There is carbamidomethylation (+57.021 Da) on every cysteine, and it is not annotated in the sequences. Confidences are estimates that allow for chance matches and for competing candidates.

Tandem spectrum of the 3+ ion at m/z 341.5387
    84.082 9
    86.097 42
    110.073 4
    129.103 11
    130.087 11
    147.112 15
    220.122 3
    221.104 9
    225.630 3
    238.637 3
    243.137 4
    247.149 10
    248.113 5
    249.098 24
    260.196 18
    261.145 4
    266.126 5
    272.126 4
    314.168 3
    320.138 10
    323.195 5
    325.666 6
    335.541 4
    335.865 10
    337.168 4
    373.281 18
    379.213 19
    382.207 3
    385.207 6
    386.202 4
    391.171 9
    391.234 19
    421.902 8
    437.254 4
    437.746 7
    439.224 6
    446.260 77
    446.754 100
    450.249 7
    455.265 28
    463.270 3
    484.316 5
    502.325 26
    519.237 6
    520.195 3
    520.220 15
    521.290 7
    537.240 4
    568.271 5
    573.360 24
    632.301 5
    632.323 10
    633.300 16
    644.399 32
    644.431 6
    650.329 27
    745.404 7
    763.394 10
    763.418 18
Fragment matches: y1 +K = 147.112, y2 +I = 260.196, y3 +L = 373.281, y4 +E = 502.325, y5 +A = 573.360, y6 +A = 644.399, y7²⁺ +H = 391.234, y8²⁺ +Q = 455.265, b3 +LQH = 379.213, b4 +A = 450.249, b4²⁺ = 225.630, b5 +A = 521.290, b5²⁺ = 261.145, b6 +E = 650.329, b6²⁺ = 325.666, b7 +L = 763.418, b7²⁺ = 382.207, y1-H2O = 129.103, y1-NH3 = 130.087, y4-H2O = 484.316, y8-H2O²⁺ = 446.260, y8-NH3²⁺ = 446.754, b6-H2O = 632.323, b6-NH3 = 633.300, b7-H2O = 745.404, parent-H2O³⁺ = 335.541, parent-NH3³⁺ = 335.865, int. EL = 243.137, int. QH = 266.126, int. AAE = 272.126, int. AAEL = 385.207, immonium K-NH3 = 84.082, immonium L/I = 86.097, immonium H = 110.073
Possible identities:
  LQHAAELIK (99%)
Mods: none | Monoisotopic mass: 1021.5920 Da | Precursor error: +2.2 ppm | Explained intensity: 78% | From protein: Programmed cell death 6-interacting protein (PDCD6IP, Q8WUM4) | Location: 277-285 | Neutral mass: 1021.594 Da | Order not fixed by the main ion series: none

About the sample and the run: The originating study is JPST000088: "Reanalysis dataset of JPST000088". This one is from Homo sapiens. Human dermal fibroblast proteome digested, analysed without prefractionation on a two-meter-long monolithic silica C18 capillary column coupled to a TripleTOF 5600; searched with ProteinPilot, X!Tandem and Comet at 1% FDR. Enzyme: trypsin. Instrument: TripleTOF 5600.